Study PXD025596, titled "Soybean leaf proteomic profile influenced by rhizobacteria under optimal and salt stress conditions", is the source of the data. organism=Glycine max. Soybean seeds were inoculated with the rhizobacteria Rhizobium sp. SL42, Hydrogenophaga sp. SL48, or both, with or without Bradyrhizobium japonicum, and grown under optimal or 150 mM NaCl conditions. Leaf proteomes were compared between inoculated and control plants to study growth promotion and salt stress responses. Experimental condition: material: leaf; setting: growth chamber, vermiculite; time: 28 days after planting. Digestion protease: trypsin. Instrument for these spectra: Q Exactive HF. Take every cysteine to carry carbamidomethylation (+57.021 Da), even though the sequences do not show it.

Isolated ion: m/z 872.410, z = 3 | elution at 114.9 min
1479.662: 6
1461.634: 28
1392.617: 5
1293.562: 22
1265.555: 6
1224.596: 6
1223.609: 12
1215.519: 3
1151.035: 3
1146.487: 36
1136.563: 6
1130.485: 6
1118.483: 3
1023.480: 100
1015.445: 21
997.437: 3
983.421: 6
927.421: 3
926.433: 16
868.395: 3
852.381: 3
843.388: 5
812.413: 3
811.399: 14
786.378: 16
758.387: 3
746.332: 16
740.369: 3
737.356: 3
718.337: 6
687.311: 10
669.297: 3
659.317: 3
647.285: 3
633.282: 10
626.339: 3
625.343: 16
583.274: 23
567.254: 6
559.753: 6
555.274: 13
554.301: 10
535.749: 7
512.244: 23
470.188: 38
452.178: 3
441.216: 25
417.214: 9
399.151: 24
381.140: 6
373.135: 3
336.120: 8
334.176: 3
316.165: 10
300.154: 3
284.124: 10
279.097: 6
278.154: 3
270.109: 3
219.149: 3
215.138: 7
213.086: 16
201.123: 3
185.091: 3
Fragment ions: y2 +MK at 278.154; y3 +Y at 441.216; y4 +I at 554.301; y5 +A at 625.343; y6 +D at 740.369; y7 +A at 811.399; y8 +D at 926.433; y9 +P at 1023.480; y9 2+ at 512.244; y10 +I at 1136.563; y11 +S at 1223.609; b2 +YD at 279.097; b3 +G at 336.120; b6 +ITH at 687.311; b7 +V at 786.378; b8 +G at 843.388; b10 +GD at 1015.445; b11 +M at 1146.487; b12 +F at 1293.562; b12 2+ at 647.285; b13 +V at 1392.617; b14 +S at 1479.662; b6-H2O at 669.297; b10-H2O at 997.437; b14-H2O at 1461.634; a6 at 659.317; a7 at 758.387; a12 at 1265.555; internal PD-CO at 185.091; internal SI at 201.123; internal PD at 213.086; internal IT at 215.138; internal PDA at 284.124; internal DAI at 300.154; internal FVS-H2O at 316.165; internal FVS at 334.176; internal DADA at 373.135; internal PDAD at 399.151; internal PDADA at 470.188; internal PDADAI at 583.274
Peptide: YDGITHVGGDMFVSIPDADAIYMK, high, 99%
Modified residues: none
Molecular formula: C117H175N27O37S2
Theoretical neutral mass: 2614.2084 Da
Matched intensity: 81%
Bond coverage: 18 of 23
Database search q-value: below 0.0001
Observed mass: 2614.208 Da